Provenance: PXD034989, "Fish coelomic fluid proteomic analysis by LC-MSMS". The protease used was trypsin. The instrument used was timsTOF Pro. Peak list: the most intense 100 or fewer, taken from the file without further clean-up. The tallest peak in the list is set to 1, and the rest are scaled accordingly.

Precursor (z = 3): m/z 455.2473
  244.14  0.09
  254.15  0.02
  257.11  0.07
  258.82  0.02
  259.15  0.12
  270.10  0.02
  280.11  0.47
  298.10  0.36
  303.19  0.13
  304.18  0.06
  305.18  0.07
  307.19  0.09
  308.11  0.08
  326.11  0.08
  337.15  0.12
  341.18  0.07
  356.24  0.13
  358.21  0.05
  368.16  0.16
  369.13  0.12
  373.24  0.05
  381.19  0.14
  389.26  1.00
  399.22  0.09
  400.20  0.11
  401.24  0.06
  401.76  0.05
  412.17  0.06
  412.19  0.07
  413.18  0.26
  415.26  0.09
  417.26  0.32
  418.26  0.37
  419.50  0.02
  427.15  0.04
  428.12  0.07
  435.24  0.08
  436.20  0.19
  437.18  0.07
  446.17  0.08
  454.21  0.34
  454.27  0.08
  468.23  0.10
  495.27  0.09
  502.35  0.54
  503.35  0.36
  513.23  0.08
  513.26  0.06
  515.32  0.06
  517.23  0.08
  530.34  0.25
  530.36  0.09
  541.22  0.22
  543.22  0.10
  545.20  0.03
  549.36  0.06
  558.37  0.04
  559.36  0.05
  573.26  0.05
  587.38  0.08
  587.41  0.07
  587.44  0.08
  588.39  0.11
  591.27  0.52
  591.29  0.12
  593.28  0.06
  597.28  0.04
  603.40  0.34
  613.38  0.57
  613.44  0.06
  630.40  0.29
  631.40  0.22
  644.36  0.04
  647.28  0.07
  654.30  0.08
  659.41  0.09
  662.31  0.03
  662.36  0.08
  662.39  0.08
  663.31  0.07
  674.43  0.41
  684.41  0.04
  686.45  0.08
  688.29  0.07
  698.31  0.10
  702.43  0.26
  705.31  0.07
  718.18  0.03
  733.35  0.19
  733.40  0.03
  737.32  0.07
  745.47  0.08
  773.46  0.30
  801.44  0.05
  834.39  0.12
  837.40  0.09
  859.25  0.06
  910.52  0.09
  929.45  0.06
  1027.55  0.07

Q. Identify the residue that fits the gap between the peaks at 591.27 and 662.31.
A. The match is alanine (A): gap 71.04, residue mass 71.04.

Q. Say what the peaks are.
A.
mz,ion
591.27,y4
662.31,y5
733.35,y6
834.39,y7
304.18,b2
417.26,b3
530.34,b4
702.43,b6
773.46,b7
910.52,b8
436.20,y3-H2O
437.18,y3-NH3
573.26,y4-H2O
929.45,y8-H2O
613.38,b5-H2O
307.19,b5-H2O^2+
684.41,b6-H2O
389.26,a3
502.35,a4
674.43,a6
745.47,a7
369.13,int(AHC(cam))
381.19,int(TAAH)
503.35,a4 isotope

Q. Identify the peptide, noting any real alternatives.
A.
* RFILTAAHC(cam)FK - 99%